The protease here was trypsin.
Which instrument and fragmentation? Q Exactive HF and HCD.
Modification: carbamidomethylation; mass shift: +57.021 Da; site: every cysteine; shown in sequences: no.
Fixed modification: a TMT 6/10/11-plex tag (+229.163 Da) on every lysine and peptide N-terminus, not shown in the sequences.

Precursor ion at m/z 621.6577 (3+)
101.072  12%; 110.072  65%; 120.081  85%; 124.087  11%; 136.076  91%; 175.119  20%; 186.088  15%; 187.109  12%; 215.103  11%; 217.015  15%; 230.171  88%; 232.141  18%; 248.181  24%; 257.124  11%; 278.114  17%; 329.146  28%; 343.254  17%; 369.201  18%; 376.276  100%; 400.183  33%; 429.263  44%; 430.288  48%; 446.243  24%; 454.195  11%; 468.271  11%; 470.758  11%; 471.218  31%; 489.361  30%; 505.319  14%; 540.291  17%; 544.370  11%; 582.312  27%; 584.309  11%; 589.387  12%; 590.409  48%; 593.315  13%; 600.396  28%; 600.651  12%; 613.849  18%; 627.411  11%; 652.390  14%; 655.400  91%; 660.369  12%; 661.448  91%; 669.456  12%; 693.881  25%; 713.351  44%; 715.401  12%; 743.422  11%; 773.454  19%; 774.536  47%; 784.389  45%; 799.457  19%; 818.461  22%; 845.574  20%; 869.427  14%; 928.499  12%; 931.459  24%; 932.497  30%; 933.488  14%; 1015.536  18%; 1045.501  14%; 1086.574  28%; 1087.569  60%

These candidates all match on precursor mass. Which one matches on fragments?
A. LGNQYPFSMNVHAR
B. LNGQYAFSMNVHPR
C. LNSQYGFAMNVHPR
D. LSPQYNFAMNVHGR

Candidate D. b and y ions matched: 2 for A, 2 for B, 2 for C and 14 for D.

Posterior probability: 0.99
Explained peaks: imm(Q) at 101.072 | imm(H) at 110.072 | imm(F) at 120.081 | imm(Y) at 136.076 | y1 at 175.119 | intact tag at 230.171 | y2 at 232.141 | b1 at 343.254 | y3 at 369.201 | b2 at 430.288 | y4 at 468.271 | y5 at 582.312 | b4 at 655.400 | y6 at 713.351 | y7 at 784.389 | b5 at 818.461 | y8 at 931.459 | b6 at 932.497 | y9 at 1045.501